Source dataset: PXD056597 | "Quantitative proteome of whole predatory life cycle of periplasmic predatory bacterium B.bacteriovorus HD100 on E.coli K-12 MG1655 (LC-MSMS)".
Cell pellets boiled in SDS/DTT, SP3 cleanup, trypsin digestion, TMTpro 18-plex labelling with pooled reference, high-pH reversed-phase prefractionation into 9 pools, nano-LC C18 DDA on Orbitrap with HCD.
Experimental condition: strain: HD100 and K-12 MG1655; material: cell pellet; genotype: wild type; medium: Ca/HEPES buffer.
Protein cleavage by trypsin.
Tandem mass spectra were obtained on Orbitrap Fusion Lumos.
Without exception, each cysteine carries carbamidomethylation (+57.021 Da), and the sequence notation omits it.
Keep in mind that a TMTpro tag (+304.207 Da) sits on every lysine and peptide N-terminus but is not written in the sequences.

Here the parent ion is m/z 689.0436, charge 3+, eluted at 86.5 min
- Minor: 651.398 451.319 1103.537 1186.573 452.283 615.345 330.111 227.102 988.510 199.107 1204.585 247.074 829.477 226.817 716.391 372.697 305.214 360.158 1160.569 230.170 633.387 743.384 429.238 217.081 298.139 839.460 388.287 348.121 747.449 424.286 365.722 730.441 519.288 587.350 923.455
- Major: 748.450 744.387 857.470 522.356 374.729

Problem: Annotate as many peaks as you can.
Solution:
- y(1), 451.319
- y(2), 522.356
- y(3), 651.398
- y(4), 748.450
- y(4)²⁺, 374.729
- b(1), 452.283
- b(2), 615.345
- b(3), 744.387
- b(4), 857.470
- b(5), 988.510
- b(6), 1103.537
- b(7), 1204.585
- y(3)-H2O, 633.387
- y(4)-H2O, 730.441
- y(4)-H2O²⁺, 365.722
- b(4)-H2O, 839.460
- b(7)-H2O, 1186.573
- a(1), 424.286
- a(2), 587.350
- a(3), 716.391
- a(4), 829.477
- int(PE-CO), 199.107
- int(DT), 217.081
- int(PE), 227.102
- int(MD), 247.074
- int(PEA), 298.139
- int(MDT-H2O), 330.111
- int(MDT), 348.121
- int(IMD), 360.158
- cleaved tag, 305.214

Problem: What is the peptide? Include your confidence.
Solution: FYEIMDTIPEAK (prob. 99%)

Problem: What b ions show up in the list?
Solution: b1, b2, b3, b4, b5, b6 and b7.

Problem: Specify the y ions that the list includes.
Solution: y1, y2, y3 and y4.

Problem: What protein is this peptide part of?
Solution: Putative globin (Bd2638, Q6MJX8), residues 24 to 35.

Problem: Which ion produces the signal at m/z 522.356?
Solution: The peak at m/z 522.356 comes from y(2), that is, the last 2 residues (AK), charge 1+.